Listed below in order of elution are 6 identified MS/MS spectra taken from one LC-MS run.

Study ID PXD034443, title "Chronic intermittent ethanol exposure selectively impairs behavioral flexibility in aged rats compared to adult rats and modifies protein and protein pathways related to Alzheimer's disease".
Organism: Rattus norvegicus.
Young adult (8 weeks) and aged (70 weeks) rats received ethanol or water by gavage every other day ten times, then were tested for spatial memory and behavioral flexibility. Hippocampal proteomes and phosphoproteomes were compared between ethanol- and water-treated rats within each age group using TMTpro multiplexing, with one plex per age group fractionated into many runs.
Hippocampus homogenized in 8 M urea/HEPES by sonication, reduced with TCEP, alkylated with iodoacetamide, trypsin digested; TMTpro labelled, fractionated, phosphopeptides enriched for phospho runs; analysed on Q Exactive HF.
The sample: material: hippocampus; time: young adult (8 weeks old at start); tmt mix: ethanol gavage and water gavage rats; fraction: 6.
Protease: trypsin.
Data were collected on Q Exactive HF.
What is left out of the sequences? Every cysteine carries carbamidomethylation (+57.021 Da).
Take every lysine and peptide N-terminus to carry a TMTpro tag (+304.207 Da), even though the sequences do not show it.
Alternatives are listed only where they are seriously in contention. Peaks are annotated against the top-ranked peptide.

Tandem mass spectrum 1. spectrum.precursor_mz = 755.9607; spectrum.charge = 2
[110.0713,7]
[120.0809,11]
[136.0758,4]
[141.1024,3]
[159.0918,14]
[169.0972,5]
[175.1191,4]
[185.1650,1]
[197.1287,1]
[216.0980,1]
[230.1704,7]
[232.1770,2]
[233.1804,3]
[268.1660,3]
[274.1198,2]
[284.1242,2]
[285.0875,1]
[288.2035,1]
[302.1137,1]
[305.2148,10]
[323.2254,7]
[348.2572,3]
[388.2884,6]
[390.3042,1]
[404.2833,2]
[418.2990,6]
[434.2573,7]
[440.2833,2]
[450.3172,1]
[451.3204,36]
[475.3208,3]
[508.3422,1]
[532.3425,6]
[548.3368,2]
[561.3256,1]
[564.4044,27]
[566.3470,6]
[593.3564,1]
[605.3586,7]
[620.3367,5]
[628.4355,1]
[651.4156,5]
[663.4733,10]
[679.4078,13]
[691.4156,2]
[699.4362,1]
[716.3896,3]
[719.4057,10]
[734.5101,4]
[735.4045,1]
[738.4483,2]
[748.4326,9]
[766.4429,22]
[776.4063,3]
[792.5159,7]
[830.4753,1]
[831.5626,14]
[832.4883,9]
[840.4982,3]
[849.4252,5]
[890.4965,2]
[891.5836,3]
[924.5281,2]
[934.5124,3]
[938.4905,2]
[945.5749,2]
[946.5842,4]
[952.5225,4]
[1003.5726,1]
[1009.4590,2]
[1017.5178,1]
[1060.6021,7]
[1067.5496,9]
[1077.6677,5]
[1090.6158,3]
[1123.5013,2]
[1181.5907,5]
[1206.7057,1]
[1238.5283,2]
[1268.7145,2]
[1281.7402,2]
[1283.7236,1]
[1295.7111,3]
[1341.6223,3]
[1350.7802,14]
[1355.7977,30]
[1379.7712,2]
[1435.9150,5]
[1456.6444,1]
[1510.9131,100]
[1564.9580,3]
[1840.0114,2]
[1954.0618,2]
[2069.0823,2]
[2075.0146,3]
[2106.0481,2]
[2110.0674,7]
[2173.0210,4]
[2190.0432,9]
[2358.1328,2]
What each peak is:
* 451.3204 = y1 +K
* 566.3470 = y2 +D
* 792.5159 = y4 +II
* 891.5836 = y5 +V
* 1077.6677 = y6 +W
* 434.2573 = b1 +E
* 620.3367 = b2 +W
* 719.4057 = b3 +V
* 832.4883 = b4 +I
* 945.5749 = b5 +I
* 1060.6021 = b6 +D
* 548.3368 = y2-H2O
* 691.4156 = a3
* 1510.9131 = prec
* 159.0918 = imm W
* 305.2148 = cleaved tag
Proposed peptide: EWVIIDK
Match confidence: fairly confident
Competing matches: EWVLLDK - doubtful
PTMs: only the fixed ones
Calculated mass: 1509.9052 Da
Mass error: +1.1 ppm

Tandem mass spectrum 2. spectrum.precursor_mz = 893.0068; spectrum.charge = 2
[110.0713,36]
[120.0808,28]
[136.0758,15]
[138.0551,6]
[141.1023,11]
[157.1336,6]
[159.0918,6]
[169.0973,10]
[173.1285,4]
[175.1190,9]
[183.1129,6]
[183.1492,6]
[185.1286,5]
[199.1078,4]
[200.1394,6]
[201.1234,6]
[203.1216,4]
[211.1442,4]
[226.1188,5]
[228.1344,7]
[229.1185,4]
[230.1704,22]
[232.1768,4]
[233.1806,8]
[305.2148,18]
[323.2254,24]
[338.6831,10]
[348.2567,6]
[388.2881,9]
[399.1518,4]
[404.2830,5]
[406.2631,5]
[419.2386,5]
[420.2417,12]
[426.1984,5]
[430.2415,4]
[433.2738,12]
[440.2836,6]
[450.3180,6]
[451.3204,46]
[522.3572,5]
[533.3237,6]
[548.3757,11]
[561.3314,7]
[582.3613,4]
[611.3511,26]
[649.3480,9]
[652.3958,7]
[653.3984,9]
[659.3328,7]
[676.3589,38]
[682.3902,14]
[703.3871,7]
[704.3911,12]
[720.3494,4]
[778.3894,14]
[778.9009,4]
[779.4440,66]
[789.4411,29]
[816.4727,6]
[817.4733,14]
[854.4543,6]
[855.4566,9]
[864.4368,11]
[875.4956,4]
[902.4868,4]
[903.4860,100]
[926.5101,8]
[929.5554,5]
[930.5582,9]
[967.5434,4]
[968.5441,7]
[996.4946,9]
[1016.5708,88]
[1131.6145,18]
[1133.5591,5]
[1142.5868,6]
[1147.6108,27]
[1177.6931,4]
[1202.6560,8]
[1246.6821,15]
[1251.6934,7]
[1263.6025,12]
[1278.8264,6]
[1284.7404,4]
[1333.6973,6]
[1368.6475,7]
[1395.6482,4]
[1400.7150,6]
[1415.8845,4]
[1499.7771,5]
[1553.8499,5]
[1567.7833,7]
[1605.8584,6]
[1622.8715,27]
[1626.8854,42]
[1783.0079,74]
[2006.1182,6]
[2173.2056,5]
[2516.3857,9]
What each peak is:
* 451.3204 = y1 +K
* 582.3613 = y2 +M
* 653.3984 = y3 +A
* 855.4566 = y5 +SD
* 968.5441 = y6 +I
* 420.2417 = b1 +D
* 533.3237 = b2 +I
* 704.3911 = b4 +GN
* 817.4733 = b5 +I
* 930.5582 = b6 +I
* 305.2148 = cleaved tag
Proposed peptide: DIGNIISDAMK
Match confidence: fairly confident
Competing matches: -
PTMs: only the fixed ones
Calculated mass: 1783.9999 Da
Mass error: -0.5 ppm

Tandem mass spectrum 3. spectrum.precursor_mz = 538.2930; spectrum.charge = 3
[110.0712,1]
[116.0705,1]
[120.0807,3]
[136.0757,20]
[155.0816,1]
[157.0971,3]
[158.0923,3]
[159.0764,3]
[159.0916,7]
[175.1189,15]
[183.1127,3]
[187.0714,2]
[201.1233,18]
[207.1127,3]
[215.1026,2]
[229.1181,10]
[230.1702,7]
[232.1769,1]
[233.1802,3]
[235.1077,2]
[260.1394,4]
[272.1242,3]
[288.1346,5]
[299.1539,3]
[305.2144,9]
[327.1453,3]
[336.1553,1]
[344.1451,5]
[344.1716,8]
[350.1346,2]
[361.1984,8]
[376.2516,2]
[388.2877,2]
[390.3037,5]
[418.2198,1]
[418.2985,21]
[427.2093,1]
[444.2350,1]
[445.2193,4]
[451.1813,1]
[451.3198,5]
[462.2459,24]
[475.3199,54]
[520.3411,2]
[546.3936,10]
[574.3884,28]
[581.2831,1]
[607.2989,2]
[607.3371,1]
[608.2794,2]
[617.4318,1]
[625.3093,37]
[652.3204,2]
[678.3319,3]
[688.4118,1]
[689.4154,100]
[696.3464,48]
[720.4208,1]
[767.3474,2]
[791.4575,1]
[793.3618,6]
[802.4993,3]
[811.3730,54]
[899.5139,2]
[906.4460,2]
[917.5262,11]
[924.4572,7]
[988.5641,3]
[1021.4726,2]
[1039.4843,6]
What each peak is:
* 175.1189 = y1 +R
* 361.1984 = y2 +W
* 462.2459 = y3 +T
* 625.3093 = y4 +Y
* 696.3464 = y5 +A
* 811.3730 = y6 +D
* 924.4572 = y7 +L
* 1039.4843 = y8 +D
* 418.2985 = b1 +L
* 475.3199 = b2 +G
* 574.3884 = b3 +V
* 689.4154 = b4 +D
* 802.4993 = b5 +L
* 917.5262 = b6 +D
* 988.5641 = b7 +A
* 158.0923 = y1-NH3
* 344.1716 = y2-NH3
* 444.2350 = y3-H2O
* 445.2193 = y3-NH3
* 607.2989 = y4-H2O
* 608.2794 = y4-NH3
* 678.3319 = y5-H2O
* 793.3618 = y6-H2O
* 906.4460 = y7-H2O
* 1021.4726 = y8-H2O
* 899.5139 = b6-H2O
* 390.3037 = a1
* 546.3936 = a3
* 157.0971 = int(GV)
* 159.0764 = int(DA-CO)
* 187.0714 = int(DA)
* 201.1233 = int(DL-CO)
* 207.1127 = int(AY-CO)
* 215.1026 = int(VD)
* 229.1181 = int(DL)
* 235.1077 = int(AY)
* 260.1394 = int(TW-CO)
* 272.1242 = int(GVD)
* 288.1346 = int(TW)
* 336.1553 = int(AYT)
* 344.1451 = int(DLD)
* 350.1346 = int(DAY)
* 451.1813 = int(DAYT)
* 136.0757 = imm Y
* 159.0916 = imm W
* 305.2144 = cleaved tag
Proposed peptide: LGVDLDAYTWR
Match confidence: confident
Competing matches: -
PTMs: only the fixed ones
Calculated mass: 1611.8581 Da
Mass error: -0.6 ppm

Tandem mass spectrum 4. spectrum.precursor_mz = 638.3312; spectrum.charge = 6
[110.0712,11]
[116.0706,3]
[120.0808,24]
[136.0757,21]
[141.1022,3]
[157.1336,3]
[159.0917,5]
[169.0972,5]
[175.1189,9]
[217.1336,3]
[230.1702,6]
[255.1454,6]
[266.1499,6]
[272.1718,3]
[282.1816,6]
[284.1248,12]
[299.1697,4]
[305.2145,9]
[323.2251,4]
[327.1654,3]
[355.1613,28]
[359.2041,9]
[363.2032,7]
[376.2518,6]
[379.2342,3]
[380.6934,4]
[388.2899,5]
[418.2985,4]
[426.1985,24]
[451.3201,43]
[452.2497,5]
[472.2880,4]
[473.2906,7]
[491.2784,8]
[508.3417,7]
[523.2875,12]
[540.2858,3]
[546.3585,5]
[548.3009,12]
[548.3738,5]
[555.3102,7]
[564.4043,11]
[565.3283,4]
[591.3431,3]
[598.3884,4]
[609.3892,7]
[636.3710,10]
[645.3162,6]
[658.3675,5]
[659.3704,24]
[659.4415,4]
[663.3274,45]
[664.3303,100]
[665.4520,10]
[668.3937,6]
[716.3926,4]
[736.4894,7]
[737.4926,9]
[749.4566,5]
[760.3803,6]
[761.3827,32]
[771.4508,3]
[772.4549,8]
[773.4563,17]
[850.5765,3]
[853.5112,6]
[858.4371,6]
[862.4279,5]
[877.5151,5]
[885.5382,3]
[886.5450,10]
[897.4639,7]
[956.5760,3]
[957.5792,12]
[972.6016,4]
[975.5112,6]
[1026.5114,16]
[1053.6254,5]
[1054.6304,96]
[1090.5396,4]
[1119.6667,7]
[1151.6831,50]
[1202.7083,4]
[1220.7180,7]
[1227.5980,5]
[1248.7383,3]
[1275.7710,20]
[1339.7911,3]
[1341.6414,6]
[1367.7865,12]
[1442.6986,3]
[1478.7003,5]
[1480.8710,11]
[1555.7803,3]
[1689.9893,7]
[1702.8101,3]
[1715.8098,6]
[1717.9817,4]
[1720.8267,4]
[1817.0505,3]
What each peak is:
* 175.1189 = y1 +R
* 862.4279 = y7
* 975.5112 = y8 +L
* 1090.5396 = y9 +D
* 1227.5980 = y10 +H
* 1341.6414 = y11 +N
* 1478.7003 = y12 +H
* 1720.8267 = y14 +EL
* 452.2497 = b1 +M(+15.99)
* 523.2875 = b2 +A
* 636.3710 = b3 +L
* 749.4566 = b4 +I
* 877.5151 = b5 +Q
* 1702.8101 = y14-H2O
* 110.0712 = imm H
* 305.2145 = cleaved tag
Proposed peptide: M(+15.99)ALIQMGSVEEAVQALIELHNHDLGENHHLR
Match confidence: fairly confident
Competing matches: -
PTMs: oxidation on M1
Calculated mass: 3823.9423 Da
Mass error: +0.3 ppm
Another precursor seems to contribute: ADGDPPPAILWLSPR, charge 3, m/z 637.02; its peaks: y2 272.1718, y3 359.2041, y4 472.2880, b2 491.2784, b3 548.3009, y5 658.3675, b4 663.3274, b5 760.3803, y6 771.4508

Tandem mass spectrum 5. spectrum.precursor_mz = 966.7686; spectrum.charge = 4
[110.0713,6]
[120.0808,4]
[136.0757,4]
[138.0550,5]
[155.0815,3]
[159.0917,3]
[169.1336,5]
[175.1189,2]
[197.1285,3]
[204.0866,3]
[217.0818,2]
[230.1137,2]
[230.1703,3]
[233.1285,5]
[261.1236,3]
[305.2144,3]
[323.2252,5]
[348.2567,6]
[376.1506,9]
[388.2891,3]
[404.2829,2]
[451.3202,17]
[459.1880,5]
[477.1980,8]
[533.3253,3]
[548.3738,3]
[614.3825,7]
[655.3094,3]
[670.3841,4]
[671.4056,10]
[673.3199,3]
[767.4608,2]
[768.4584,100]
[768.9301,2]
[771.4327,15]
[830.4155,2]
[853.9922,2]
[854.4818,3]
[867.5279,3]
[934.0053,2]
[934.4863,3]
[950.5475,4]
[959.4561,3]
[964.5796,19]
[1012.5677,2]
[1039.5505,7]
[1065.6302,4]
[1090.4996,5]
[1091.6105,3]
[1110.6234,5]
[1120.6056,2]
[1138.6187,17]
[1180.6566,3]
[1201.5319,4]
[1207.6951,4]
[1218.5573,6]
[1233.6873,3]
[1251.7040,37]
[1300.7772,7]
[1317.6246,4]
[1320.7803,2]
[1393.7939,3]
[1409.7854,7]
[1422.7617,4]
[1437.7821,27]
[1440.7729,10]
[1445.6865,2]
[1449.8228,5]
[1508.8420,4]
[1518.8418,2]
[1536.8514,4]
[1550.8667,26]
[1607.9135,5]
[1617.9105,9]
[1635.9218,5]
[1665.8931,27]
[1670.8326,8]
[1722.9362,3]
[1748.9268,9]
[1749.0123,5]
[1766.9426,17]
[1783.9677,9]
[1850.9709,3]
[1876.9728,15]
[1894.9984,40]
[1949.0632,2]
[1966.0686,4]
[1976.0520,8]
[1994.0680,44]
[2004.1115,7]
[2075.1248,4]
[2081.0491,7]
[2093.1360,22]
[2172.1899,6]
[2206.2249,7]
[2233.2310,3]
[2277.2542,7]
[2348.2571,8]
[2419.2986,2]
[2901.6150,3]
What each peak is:
* 451.3202 = y1 +K
* 614.3825 = y2 +Y
* 671.4056 = y3 +G
* 768.4584 = y4 +P
* 867.5279 = y5 +V
* 964.5796 = y6 +P
* 1065.6302 = y7 +T
* 1180.6566 = y8 +D
* 1440.7729 = y10 +PY
* 404.2829 = b1 +V
* 533.3253 = b2 +E
* 670.3841 = b3 +H
* 771.4327 = b4 +T
* 1039.5505 = b7 +PNG
* 1138.6187 = b8 +V
* 1251.7040 = b9 +L
* 1437.7821 = b10 +W
* 1550.8667 = b11 +L
* 1665.8931 = b12 +D
* 1766.9426 = b13 +T
* 1894.9984 = b14 +Q
* 1994.0680 = b15 +V
* 2093.1360 = b16 +V
* 2206.2249 = b17 +L
* 2277.2542 = b18 +A
* 1422.7617 = y10-H2O
* 1120.6056 = b8-H2O
* 1233.6873 = b9-H2O
* 1748.9268 = b13-H2O
* 1976.0520 = b15-H2O
* 2075.1248 = b16-H2O
* 1110.6234 = a8
* 1409.7854 = a10
* 1966.0686 = a15
* 155.0815 = int(PG)
* 169.1336 = int(PV-CO)
* 197.1285 = int(PV)
* 217.0818 = int(DT)
* 230.1137 = int(TQ)
* 233.1285 = int(PY-CO)
* 261.1236 = int(PY)
* 376.1506 = int(PYD)
* 477.1980 = int(PYDT)
* 673.3199 = int(PYDTPV)
* 110.0713 = imm H
* 136.0757 = imm Y
* 159.0917 = imm W
* 305.2144 = cleaved tag
Proposed peptide: VEHTPNGVLWLDTQVVLAM(+15.99)PYDTPVPGYK
Match confidence: confident
Competing matches: -
PTMs: oxidation on M19
Calculated mass: 3863.0465 Da
Mass error: -0.3 ppm

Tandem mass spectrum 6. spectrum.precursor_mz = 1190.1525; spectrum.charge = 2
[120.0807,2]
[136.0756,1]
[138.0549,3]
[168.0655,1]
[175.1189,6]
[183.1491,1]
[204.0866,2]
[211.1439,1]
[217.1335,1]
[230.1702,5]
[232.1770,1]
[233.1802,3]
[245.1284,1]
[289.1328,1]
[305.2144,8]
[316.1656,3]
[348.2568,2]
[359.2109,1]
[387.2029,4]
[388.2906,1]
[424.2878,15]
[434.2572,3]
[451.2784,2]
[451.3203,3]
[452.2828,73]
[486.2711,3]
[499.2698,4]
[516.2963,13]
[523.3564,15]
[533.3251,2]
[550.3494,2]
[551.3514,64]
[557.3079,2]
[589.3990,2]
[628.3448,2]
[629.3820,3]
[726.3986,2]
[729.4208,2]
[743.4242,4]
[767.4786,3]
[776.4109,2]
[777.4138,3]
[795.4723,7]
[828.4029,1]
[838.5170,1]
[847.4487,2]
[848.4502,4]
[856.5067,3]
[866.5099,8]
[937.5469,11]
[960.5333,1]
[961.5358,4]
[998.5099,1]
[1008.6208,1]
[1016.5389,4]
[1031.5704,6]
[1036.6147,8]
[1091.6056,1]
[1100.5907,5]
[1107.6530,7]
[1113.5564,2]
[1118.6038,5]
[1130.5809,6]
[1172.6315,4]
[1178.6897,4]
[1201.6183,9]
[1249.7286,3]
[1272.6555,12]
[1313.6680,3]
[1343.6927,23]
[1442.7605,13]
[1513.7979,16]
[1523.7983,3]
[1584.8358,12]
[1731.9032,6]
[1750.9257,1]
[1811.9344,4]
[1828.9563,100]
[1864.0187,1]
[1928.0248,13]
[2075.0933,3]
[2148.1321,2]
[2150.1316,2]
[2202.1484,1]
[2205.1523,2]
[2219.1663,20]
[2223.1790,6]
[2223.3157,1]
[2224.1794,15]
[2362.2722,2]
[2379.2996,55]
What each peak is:
* 175.1189 = y1 +R
* 516.2963 = y4 +PLM
* 629.3820 = y5 +I
* 743.4242 = y6 +N
* 856.5067 = y7 +I
* 1016.5389 = y8 +C
* 1130.5809 = y9 +N
* 1201.6183 = y10 +A
* 1272.6555 = y11 +A
* 1343.6927 = y12 +A
* 1442.7605 = y13 +V
* 1513.7979 = y14 +A
* 1584.8358 = y15 +A
* 1731.9032 = y16 +F
* 1828.9563 = y17 +P
* 1928.0248 = y18 +V
* 452.2828 = b1 +F
* 551.3514 = b2 +V
* 795.4723 = b4 +PF
* 866.5099 = b5 +A
* 937.5469 = b6 +A
* 1036.6147 = b7 +V
* 1107.6530 = b8 +A
* 1178.6897 = b9 +A
* 1249.7286 = b10 +A
* 1523.7983 = b12 +NC
* 1750.9257 = b14 +IN
* 1864.0187 = b15 +I
* 289.1328 = y2-NH3
* 499.2698 = y4-NH3
* 726.3986 = y6-NH3
* 1113.5564 = y9-NH3
* 1811.9344 = y17-NH3
* 424.2878 = a1
* 523.3564 = a2
* 767.4786 = a4
* 838.5170 = a5
* 1008.6208 = a7
* 2379.2996 = prec
* 183.1491 = int(IP-CO)
* 211.1439 = int(IP)
* 217.1335 = int(PF-CO)
* 245.1284 = int(PF)
* 316.1656 = int(PFA)
* 387.2029 = int(PFAA)
* 486.2711 = int(PFAAV)
* 557.3079 = int(PFAAVA)
* 120.0807 = imm F
* 305.2144 = cleaved tag
Proposed peptide: FVPFAAVAAANCINIPLMR
Match confidence: confident
Competing matches: -
PTMs: only the fixed ones
Calculated mass: 2378.2928 Da
Mass error: -1.0 ppm